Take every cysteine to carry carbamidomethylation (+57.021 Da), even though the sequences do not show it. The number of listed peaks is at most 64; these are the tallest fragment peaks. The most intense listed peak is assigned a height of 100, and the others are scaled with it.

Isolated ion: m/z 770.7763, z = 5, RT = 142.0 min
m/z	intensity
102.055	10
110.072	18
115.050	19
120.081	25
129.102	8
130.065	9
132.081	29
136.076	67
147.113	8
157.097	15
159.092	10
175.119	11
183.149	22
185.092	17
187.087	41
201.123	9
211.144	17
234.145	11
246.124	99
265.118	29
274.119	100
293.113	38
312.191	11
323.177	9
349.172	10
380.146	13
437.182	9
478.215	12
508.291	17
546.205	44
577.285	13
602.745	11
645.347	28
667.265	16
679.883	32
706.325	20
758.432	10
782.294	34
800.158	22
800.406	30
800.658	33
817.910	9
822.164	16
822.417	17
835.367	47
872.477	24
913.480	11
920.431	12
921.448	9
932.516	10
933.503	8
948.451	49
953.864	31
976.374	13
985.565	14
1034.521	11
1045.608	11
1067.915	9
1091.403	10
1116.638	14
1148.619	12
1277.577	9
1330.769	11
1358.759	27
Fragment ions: 175.119 (y1), 508.291 (y4), 645.347 (y5), 323.177 (y5++), 758.432 (y6), 872.477 (y7), 985.565 (y8), 1148.619 (y9), 1358.759 (y11), 679.883 (y11++), 933.503 (y15++), 274.119 (b2), 437.182 (b3), 246.124 (a2), 380.146 (internal-YES), 102.055 (E immonium), 110.072 (H immonium), 120.081 (F immonium), 136.076 (Y immonium), 159.092 (W immonium)
Match: SWYESPSFEESLEHIYHQLEPLYLNLHAYVR
Match confidence: good, 90%
Modifications: none | Elemental formula: C180H253N43O52 | Precursor mass error: -0.6 ppm | Cleavages seen: 11 of 30 | Species: Mus musculus | Precursor neutral mass: 3848.845 Da | Residues the ladder does not order: S1-W2, E4-Y16, H17-E20, P21-L22, A28-V30

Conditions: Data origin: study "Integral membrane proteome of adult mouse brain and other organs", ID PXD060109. The sample analysed here came from Mus musculus. Sample conditions: genotype: wild type; material: kidney; extract: integral membrane fraction (carbonate-extracted); time: adult. Proteins were subjected to digestion with trypsin.